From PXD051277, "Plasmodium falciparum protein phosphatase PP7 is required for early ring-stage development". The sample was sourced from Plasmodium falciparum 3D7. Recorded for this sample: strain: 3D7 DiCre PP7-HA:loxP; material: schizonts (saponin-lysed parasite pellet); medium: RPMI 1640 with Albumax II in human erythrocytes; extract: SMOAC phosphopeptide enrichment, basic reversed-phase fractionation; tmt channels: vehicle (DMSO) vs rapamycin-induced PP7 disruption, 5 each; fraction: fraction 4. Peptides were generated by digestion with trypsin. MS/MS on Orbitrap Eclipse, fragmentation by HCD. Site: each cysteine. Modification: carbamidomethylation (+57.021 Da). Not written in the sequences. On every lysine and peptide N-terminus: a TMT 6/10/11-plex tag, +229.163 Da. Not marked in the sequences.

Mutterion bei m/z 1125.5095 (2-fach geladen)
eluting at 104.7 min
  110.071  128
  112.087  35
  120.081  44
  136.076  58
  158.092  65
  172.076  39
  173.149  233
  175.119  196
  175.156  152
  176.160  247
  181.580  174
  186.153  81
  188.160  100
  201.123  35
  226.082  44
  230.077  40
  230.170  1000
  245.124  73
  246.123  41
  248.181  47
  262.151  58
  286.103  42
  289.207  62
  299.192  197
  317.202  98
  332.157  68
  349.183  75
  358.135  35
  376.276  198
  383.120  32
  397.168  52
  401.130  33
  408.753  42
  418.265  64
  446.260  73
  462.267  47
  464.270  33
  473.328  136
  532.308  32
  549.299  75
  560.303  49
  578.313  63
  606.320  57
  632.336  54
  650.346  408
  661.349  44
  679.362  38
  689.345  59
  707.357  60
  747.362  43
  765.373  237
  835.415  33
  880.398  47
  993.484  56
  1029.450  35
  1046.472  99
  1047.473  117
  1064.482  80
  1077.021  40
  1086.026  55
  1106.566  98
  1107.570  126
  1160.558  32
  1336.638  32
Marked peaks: 112.087 = immonium R-NH3; 120.081 = immonium F; 158.092 = y(1)-NH3; 175.119 = y(1); 230.170 = cleaved tag; 245.124 = y(2)-NH3; 262.151 = y(2); 332.157 = y(3)-NH3; 349.183 = y(3); 358.135 = internal QND; 397.168 = b(1); 446.260 = b(2)-H3PO4; 462.267 = y(4); 549.299 = y(5); 560.303 = b(3)-H3PO4; 632.336 = y(6)-H2O; 650.346 = y(6); 689.345 = b(4)-H3PO4; 747.362 = y(7)-H2O; 765.373 = y(7); 880.398 = y(8); 993.484 = y(9); 1046.472 = b(7)-H3PO4; 1047.473 = b(7)-H3PO4 13C; 1106.566 = y(10); 1107.570 = y(10) 13C
Leading candidate: S(+79.97)FNEQNDILDDTSLSSR
How sure: 99%
Theoretical neutral mass: 2249.0052 Da
Mass error: -0.3 ppm
Cleavages seen: 11 of 16
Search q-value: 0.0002
From protein: AP-1 complex subunit gamma, putative (PF3D7_1455500, Q8IKS3)
Organism: Plasmodium falciparum
Measured neutral mass: 2249.004 Da